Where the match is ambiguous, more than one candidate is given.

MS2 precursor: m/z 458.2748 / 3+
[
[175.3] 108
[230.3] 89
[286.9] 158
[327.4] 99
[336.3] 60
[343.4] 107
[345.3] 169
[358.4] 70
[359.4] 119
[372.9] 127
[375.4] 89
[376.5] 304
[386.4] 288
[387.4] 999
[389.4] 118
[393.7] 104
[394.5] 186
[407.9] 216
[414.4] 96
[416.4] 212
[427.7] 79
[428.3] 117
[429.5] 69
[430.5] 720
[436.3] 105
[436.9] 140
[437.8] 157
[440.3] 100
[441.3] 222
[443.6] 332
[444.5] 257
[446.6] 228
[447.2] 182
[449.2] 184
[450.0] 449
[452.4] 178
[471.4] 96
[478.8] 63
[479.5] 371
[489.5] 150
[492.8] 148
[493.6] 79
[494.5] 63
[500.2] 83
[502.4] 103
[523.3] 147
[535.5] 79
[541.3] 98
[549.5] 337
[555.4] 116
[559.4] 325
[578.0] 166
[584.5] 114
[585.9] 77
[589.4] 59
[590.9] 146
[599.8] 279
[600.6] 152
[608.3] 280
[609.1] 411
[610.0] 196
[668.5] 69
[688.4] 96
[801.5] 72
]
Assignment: (tmt)-ADRIEGILTR (confident, 99%)
Explained intensity: 26%
Protein: AP-5 complex subunit sigma-1 (AP5S1, Q9NUS5)
Protein's organism: Homo sapiens
Observed mass: 1371.803 Da
Order taken from the database: none
Peaks accounted for: 389.4 [y3]; 502.4 [y4]; 559.4 [y5]; 688.4 [y6]; 801.5 [y7]; 479.5 [y8^2]; 358.4 [y9^3]; 416.4 [b2]; 286.9 [b3^2]; 343.4 [b4^2]; 407.9 [b5^2]; 436.3 [b6^2]; 492.8 [b7^2]; 549.5 [b8^2]; 599.8 [b9^2]; 668.5 [b4-17]; 452.4 [p-18^3]

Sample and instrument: The sample analysed here came from Homo sapiens. The proteins had been digested by trypsin. The mass spectrometer used was Orbitrap Fusion Lumos, with CID as the fragmentation method. MS2 resolution: low (0.5 m/z tolerance).